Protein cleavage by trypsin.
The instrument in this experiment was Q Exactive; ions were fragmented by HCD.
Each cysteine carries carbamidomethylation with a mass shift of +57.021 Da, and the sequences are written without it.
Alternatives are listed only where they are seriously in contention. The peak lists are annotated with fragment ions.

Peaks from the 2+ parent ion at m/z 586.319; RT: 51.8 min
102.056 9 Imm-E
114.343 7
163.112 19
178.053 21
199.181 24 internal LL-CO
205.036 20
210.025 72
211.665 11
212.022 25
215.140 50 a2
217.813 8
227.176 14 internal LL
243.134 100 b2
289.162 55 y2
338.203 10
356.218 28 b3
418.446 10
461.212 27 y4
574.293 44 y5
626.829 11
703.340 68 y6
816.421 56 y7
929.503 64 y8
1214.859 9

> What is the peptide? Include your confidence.
LELLELGDNR (confidence 99%)

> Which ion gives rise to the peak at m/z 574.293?
What appears at m/z 574.293 is y5, namely the last 5 residues (LGDNR), charge 1+.

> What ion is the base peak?
The ion at m/z 243.134 is b2, corresponding to the first 2 residues (LE), charge 1+.

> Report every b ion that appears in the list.
b2 and b3.